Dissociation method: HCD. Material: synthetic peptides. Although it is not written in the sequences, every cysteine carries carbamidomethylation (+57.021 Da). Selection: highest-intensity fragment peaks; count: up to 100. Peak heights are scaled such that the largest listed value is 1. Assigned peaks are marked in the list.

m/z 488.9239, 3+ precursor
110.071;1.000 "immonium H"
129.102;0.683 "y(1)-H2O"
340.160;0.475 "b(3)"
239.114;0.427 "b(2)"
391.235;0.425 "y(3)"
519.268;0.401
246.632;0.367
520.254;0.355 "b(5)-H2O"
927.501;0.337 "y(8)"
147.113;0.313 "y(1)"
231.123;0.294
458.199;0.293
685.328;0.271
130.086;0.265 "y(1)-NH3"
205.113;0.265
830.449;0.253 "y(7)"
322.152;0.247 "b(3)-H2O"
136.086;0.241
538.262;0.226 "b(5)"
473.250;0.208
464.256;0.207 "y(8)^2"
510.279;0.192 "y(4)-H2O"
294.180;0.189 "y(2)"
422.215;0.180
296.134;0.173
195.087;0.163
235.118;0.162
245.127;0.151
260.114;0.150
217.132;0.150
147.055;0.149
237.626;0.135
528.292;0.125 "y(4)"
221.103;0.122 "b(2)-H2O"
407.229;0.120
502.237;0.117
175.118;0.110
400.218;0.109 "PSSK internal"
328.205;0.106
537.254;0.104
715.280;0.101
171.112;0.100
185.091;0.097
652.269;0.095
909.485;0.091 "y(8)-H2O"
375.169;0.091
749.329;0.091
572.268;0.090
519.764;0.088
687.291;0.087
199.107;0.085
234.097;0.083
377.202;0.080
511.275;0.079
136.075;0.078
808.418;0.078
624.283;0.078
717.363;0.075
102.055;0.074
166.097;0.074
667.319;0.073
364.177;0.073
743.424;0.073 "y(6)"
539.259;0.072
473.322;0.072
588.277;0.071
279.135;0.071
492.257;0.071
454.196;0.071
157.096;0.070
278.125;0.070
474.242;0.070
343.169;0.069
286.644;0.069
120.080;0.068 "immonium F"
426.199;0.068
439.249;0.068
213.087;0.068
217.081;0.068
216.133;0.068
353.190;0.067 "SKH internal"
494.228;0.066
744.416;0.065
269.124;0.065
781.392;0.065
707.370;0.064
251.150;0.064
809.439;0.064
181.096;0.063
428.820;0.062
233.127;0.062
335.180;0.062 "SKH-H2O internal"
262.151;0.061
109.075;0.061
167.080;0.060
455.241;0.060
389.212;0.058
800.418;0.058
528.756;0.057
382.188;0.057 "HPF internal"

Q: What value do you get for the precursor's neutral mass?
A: 1463.750 Da [(m/z − 1.00728) × 3].

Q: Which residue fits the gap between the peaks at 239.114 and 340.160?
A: The separation is 101.046, consistent with threonine (T) at residue mass 101.048.

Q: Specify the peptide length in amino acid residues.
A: 13 residues long.

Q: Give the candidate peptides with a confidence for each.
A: HTTPTPSSKHPFK
ID confidence: 99%
Alternatives: -

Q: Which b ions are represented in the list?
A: b2, b3 and b5.